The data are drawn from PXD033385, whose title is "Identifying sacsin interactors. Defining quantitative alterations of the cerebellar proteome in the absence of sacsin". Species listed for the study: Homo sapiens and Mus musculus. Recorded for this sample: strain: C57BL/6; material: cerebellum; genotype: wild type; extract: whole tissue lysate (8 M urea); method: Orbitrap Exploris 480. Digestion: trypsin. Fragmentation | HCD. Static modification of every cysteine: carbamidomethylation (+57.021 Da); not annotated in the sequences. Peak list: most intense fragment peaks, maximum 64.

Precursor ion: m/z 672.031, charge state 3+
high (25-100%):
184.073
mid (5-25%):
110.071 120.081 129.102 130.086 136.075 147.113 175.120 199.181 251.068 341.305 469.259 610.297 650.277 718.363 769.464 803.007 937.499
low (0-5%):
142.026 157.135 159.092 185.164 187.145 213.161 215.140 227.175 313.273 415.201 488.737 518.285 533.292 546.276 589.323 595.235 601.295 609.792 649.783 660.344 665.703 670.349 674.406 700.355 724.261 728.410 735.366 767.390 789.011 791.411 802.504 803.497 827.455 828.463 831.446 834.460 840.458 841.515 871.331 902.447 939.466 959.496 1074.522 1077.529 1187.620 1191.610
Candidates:
1. ILGELAMVLDQIEAELEK - secure
Formula: C89H152N20O30S; Matched intensity: 19%; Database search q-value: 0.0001; Measured neutral mass: 2013.071 Da; Order taken from the database: G3-M7, E15-E17
Fragment assignments: 129.102 -> y1-H2O, 147.113 -> y1, 199.181 -> a2, 718.363 -> y6, 130.086 -> y1-NH3, 831.446 -> y7, 1074.522 -> y9, 728.410 -> b7, 518.285 -> y4, 589.323 -> y5, 227.175 -> b2, 1187.620 -> y10, 700.355 -> y6-H2O, 827.455 -> b8, 959.496 -> y8